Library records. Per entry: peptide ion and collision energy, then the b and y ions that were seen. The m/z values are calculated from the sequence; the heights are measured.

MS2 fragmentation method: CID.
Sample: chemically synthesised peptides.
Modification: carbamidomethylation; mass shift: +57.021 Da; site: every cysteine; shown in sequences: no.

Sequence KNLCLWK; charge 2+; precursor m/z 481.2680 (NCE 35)
147.113 5 y1
315.176 2 b5^2+
333.192 12 y2
446.276 5 y3
516.260 2 b4
606.307 10 y4
629.344 12 b5
719.391 24 y5
815.423 24 b6
833.434 100 y6

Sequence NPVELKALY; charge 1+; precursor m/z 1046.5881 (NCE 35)
440.214 12 b4
494.297 5 y4
553.298 19 b5
607.381 6 y5
681.393 14 b6
736.424 5 y6
752.430 50 b7
835.492 2 y7
865.514 100 b8
932.545 2 y8

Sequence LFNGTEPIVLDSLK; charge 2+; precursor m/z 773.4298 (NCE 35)
261.160 5 b2
347.229 5 y3
375.203 6 b3
432.224 3 b4
462.256 11 y4
533.272 3 b5
575.340 17 y5
643.354 23 y12^2+
662.314 17 b6
674.408 10 y6
716.888 4 y13^2+
787.492 2 y7
872.451 4 b8
884.545 100 y8
971.520 8 b9
1013.588 37 y9
1084.604 6 b10
1114.635 15 y10
1171.657 22 y11
1199.631 3 b11
1285.700 20 y12
1286.663 12 b12
1399.747 1 b13

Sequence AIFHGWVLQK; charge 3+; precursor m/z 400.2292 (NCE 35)
185.128 8 b2
356.682 2 b6^2+
388.255 4 y3
434.245 1 y7^2+
487.324 2 y4
507.780 100 y8^2+
564.322 4 y9^2+
730.425 2 y6

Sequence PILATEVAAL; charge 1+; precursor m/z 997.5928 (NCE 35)
324.228 3 b3
395.265 3 b4
496.313 4 b5
603.335 1 y6
625.356 11 b6
724.424 32 b7
787.456 3 y8
795.461 51 b8
866.498 100 b9

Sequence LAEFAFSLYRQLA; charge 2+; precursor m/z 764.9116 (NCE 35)
314.171 2 b3
331.198 2 y3
461.239 1 b4
487.299 12 y4
532.277 5 b5
599.816 8 b10^2+
608.330 7 y10^2+
650.362 26 y5
663.846 100 b11^2+
672.851 2 y11^2+
679.345 7 b6
708.370 2 y12^2+
720.388 66 b12^2+
850.478 12 y7
879.461 8 b8
997.547 11 y8
1042.524 7 b9
1068.584 4 y9
1198.625 14 b10
1215.652 2 y10
1326.684 14 b11

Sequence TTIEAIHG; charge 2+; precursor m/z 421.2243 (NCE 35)
203.103 37 b2
213.098 3 y2
316.187 3 b3
320.177 19 y6^2+
326.182 3 y3
370.701 3 y7^2+
383.708 5 b7^2+
397.219 12 y4
445.229 3 b4
516.266 2 b5
526.262 36 y5
629.350 2 b6
639.346 100 y6
740.394 2 y7

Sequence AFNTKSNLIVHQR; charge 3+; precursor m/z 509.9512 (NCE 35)
175.119 4 y1
219.113 9 b2
220.622 9 y3^2+
270.156 13 y4^2+
303.178 12 y2
326.698 5 y5^2+
333.156 2 b3
382.190 3 b7^2+
383.240 3 y6^2+
434.203 5 b4
438.732 9 b8^2+
440.236 50 y3
483.778 11 y8^2+
495.274 13 b9^2+
539.305 100 y4
544.809 4 b10^2+
547.825 12 y9^2+
562.298 4 b5
598.349 23 y10^2+
613.338 7 b11^2+
649.330 2 b6
652.389 19 y5
655.370 100 y11^2+
677.367 4 b12^2+
728.905 4 y12^2+
763.373 7 b7
765.473 2 y6
876.457 36 b8
966.548 3 y8
989.541 10 b9
1088.610 3 b10

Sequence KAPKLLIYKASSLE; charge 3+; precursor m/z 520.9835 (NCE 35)
148.060 2 y1
200.139 3 b2
261.145 4 y2
269.689 1 b5^2+
297.192 2 b3
317.674 3 y6^2+
326.231 4 b6^2+
382.773 8 b7^2+
399.206 3 y7^2+
425.287 5 b4
435.209 1 y4
455.748 5 y8^2+
464.305 4 b8^2+
506.246 4 y5
512.290 7 y9^2+
528.352 2 b9^2+
538.371 4 b5
563.871 3 b10^2+
568.832 1 y10^2+
607.387 10 b11^2+
632.879 3 y11^2+
634.341 12 y6
650.903 12 b12^2+
651.455 15 b6
681.406 23 y12^2+
707.445 100 b13^2+
716.924 34 y13^2+
764.539 7 b7
797.404 28 y7
910.488 12 y8
927.603 4 b8
1023.572 1 y9

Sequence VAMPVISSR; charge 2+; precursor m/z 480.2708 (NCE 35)
171.113 9 b2
175.119 2 y1
262.151 3 y2
302.153 16 b3
329.698 23 y6^2+
349.183 7 y3
395.218 79 y7^2+
399.206 2 b4
430.737 3 y8^2+
462.267 19 y4
498.274 2 b5
561.336 3 y5
611.359 6 b6
658.388 100 y6
698.391 3 b7
789.429 20 y7
860.466 4 y8

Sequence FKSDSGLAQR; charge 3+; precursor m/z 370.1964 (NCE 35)
152.092 1 y2^2+
175.119 47 y1
187.611 48 y3^2+
244.153 37 y4^2+
272.664 18 y5^2+
276.171 10 b2
283.134 6 b5^2+
303.178 100 y2
311.645 19 b6^2+
316.180 6 y6^2+
374.215 26 y3
403.706 46 b8^2+
417.209 8 y8^2+
467.735 8 b9^2+
478.230 16 b4
481.257 9 y9^2+
487.299 22 y4
544.320 7 y5
565.262 16 b5
622.283 73 b6
735.367 29 b7
806.404 1 b8